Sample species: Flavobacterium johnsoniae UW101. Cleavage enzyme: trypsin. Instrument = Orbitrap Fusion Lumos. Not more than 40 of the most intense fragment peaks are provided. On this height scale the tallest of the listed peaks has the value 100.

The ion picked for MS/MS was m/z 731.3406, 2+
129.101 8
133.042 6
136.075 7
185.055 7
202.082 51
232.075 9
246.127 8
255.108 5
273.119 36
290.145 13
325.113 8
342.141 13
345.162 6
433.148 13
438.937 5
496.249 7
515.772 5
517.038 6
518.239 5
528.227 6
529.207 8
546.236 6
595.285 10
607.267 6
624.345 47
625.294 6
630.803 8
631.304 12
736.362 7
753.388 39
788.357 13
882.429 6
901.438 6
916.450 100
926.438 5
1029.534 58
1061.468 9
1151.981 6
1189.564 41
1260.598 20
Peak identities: {"y5": 624.345, "y6 +E": 753.388, "y7 +Y": 916.450, "y8 +L": 1029.534, "y9 +C[Carbamidomethyl]": 1189.564, "y9++": 595.285, "y10 +A": 1260.598, "y10++": 630.803, "b2 +SN": 202.082, "b3 +A": 273.119, "b4 +C[Carbamidomethyl]": 433.148, "b5 +L": 546.236, "y1-H2O": 129.101, "y6-NH3": 736.362, "b2-NH3": 185.055, "b3-H2O": 255.108, "b5-H2O": 528.227, "b5-NH3": 529.207, "a5": 518.239, "internal-AC[Carbamidomethyl]": 232.075, "imm. C(cam)": 133.042, "imm. Y": 136.075, "y10++ isotope": 631.304}
Putative peptide: SNAC[Carbamidomethyl]LYEGTYRK - 0.99
Error: -3.5 ppm
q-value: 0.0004
Protein: RagB/SusD domain protein (Fjoh_4815, A5FAF6)
Residues: 219-230
Protein's organism: Flavobacterium johnsoniae
Neutral mass: 1460.667 Da
Specificity: one end was not made by the enzyme